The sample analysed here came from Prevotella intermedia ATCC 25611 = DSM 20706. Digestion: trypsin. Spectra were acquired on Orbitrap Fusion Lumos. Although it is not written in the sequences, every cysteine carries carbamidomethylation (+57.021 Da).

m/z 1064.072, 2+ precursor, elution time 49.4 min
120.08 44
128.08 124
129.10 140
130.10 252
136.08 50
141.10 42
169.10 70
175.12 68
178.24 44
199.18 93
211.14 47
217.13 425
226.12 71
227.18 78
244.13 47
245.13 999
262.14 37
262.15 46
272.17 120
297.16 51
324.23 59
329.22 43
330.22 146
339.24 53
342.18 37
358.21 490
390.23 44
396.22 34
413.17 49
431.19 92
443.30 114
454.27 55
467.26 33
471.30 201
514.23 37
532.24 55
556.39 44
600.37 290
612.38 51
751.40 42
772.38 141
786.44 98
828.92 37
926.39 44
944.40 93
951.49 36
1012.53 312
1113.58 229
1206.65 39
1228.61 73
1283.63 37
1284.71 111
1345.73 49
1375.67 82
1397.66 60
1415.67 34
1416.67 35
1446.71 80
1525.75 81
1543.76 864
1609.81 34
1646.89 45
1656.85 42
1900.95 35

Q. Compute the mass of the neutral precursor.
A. The expression (m/z − 1.00728) × 2 evaluates to 2126.129 Da.

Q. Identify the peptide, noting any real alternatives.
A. LLPFIPAFDTPEGEPLKDK
How sure: 99%
Other candidates: nothing close

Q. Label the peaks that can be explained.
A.
ion	m/z
y(14)	1543.76
int. LPF	358.21
y(9)	1012.53
y(5)	600.37
y(10)	1113.58
b(4)	471.30
y(14)++	772.38
y(1)-H2O	129.10
a(4)	443.30
y(7)	786.44
a(2)	199.18
int. PAFD	431.19
y(12)	1375.67
y(14)-H2O	1525.75
y(13)	1446.71
b(2)	227.18
y(11)	1228.61
b(3)	324.23
int. PLKD	454.27
int. PAFDT	532.24
int. PLK	339.24
int. PEGE	413.17
y(2)-H2O	244.13
y(3)	390.23
Imm-F	120.08
y(15)	1656.85
y(15)++	828.92
y(2)	262.14

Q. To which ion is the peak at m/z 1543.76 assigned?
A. The ion observed at m/z 1543.76 is y(14). It represents the last 14 residues (PAFDTPEGEPLKDK), charge 1+.

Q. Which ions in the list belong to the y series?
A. y2, y3, y5, y7, y9, y10, y11, y12, y13, y14 and y15.

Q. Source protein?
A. Dihydrolipoyl dehydrogenase (lpdA, A0A2D3N8D9), residues 138 to 156; the same sequence is also encoded elsewhere (other genes: 2).

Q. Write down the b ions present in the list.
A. b2, b3 and b4.